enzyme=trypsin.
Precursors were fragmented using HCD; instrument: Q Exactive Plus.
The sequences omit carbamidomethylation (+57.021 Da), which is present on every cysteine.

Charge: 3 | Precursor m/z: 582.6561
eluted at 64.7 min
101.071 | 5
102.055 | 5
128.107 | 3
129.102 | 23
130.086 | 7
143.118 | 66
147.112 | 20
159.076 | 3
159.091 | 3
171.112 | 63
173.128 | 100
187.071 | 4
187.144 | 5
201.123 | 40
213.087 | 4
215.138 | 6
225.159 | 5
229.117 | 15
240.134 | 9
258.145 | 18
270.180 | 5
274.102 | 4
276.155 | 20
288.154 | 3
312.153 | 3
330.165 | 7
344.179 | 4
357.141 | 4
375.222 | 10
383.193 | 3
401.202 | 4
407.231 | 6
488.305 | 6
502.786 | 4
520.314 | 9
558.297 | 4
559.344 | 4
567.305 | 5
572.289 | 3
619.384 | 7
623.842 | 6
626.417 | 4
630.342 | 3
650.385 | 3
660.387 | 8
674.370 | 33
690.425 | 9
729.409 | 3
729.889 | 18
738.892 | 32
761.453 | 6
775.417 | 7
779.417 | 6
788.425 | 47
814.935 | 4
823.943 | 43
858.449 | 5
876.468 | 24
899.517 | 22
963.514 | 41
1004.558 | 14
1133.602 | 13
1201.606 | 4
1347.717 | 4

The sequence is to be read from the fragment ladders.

Precursor (3+) at m/z 582.6561: neutral mass 1744.946 Da.

From the C-terminus, the y series, with water plus one proton (19.018) as its origin:
y1 147.112: +128.094 = K
y2 276.155: +129.043 = E
y3 375.222: +99.067 = V
y4 488.305: +113.083 = L/I
y5 559.344: +71.039 = A
y6 660.387: +101.043 = T
y7 775.417: +115.030 = D
y8 876.468: +101.051 = T
y9 1004.558: +128.090 = K
y10 1133.602: +129.044 = E
From: last y ion; to: whole peptide (MH+); difference: 612.35 = a gap, left open

b series | from N-terminus | start H+ (1.007):
b2 171.112: +170.105 = tentatively A + V, or G + L/I, order unknown
b3 270.180: +99.068 = V

Joining the ladders at b 270.180 and y 1133.602: 343.18 = a gap, left open

Combined: {170.105}V{343.18}EKTDTALVEK. These steps give only the mass of each gap. I and L are not distinguished.

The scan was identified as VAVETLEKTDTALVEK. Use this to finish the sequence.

- VA: calculated 170.106, observed 170.105
- ETL: calculated 343.174, observed 343.18
Total: 1744.946 Da calculated, 1744.946 Da from the precursor.

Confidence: firm, 99%
What each peak is: {"102.055": "immonium E", "129.102": "y1-H2O", "130.086": "y1-NH3", "143.118": "a2", "147.112": "y1", "171.112": "b2", "187.144": "internal TL-CO", "201.123": "internal VE-CO", "215.138": "internal TL", "229.117": "internal VE", "258.145": "y2-H2O", "270.180": "b3", "276.155": "y2", "312.153": "internal VET-H2O", "330.165": "internal VET", "344.179": "internal ETL", "375.222": "y3", "401.202": "internal AVET", "488.305": "y4", "502.786": "y9++", "558.297": "y10-H2O++", "559.344": "y5", "567.305": "y10++", "623.842": "y11++", "660.387": "y6", "674.370": "y12++", "729.889": "y13-H2O++", "738.892": "y13++", "775.417": "y7", "779.417": "y14-H2O++", "788.425": "y14++", "814.935": "y15-H2O++", "823.943": "y15++", "858.449": "y8-H2O", "876.468": "y8", "1004.558": "y9", "1133.602": "y10"}